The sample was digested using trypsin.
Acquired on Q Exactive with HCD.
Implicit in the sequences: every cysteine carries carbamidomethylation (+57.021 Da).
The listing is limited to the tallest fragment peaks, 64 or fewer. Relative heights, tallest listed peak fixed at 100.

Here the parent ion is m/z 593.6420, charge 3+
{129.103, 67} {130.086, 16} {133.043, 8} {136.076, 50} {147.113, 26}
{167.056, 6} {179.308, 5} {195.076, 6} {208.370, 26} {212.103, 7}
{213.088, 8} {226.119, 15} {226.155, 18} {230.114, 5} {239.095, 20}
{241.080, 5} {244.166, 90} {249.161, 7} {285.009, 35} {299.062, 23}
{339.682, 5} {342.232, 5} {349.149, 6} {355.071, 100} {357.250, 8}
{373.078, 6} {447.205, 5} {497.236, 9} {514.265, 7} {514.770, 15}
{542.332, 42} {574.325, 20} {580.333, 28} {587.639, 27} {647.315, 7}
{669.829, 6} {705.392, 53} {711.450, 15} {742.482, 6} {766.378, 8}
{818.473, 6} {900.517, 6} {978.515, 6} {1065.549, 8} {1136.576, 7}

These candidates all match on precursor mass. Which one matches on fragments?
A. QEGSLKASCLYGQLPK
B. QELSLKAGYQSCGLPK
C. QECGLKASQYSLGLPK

Answer A: QEGSLKASCLYGQLPK. Matching the b and y ions to the spectrum gives 9 for A, 3 for B and 3 for C.

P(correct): 99%
Peak annotations: 244.166 [y2], 129.103 [y1-H2O], 705.392 [y6], 136.076 [imm(Y)], 542.332 [y5], 587.639 [prec-H2O³⁺], 147.113 [y1], 226.155 [y2-H2O], 130.086 [y1-NH3], 497.236 [b5-H2O], 1065.549 [y9], 133.043 [imm(C(cam))], 357.250 [y3], 1136.576 [y10], 349.149 [internal-YGQ], 978.515 [y8], 818.473 [y7], 230.114 [a2], 241.080 [b2-NH3], 447.205 [internal-KASC]